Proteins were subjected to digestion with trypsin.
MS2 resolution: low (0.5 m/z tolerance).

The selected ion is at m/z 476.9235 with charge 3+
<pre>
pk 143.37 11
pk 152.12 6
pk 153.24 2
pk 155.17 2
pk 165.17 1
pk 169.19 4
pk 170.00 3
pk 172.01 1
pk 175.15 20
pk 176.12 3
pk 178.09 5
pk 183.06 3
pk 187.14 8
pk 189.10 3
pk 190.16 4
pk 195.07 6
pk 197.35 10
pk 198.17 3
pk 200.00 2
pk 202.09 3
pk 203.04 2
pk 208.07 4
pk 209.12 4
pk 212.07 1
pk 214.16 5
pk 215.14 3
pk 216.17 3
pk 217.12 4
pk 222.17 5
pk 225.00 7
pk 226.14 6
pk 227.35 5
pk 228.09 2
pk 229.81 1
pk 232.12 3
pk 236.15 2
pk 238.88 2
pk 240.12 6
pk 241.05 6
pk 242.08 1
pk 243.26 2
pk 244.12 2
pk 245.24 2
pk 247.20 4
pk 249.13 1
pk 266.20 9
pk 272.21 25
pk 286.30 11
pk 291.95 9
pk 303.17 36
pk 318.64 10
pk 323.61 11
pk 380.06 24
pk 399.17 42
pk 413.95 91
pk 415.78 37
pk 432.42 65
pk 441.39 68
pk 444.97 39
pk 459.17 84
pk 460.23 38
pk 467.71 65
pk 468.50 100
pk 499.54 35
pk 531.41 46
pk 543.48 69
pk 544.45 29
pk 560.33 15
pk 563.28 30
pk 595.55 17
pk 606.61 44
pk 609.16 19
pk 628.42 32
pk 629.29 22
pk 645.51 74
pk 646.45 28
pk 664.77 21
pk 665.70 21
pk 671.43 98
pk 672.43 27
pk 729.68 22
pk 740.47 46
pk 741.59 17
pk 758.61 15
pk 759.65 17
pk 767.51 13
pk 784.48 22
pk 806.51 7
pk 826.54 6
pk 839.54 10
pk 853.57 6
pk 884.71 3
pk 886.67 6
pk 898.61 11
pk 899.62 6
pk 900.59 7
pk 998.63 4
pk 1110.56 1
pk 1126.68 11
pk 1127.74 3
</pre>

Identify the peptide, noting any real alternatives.
REQEQLNVEKR
Estimated confidence: 0.99

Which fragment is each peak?
175.15 is y1 | 266.20 is y4^2 | 272.21 is b4^2 | 286.30 is b2 | 303.17 is y2 | 323.61 is y5^2 | 380.06 is y6^2 | 432.42 is y3 | 499.54 is b8^2 | 531.41 is y4 | 543.48 is b4 | 544.45 is b4 13C | 645.51 is y5 | 646.45 is y5 13C | 671.43 is b5 | 672.43 is b5 13C | 758.61 is y6 | 784.48 is b6 | 886.67 is y7 | 898.61 is b7 | 899.62 is b7 13C | 1126.68 is b9 | 1127.74 is b9 13C

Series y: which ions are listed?
y1, y2, y3, y4, y5, y6 and y7.

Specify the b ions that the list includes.
b2, b4, b5, b6, b7, b8 and b9.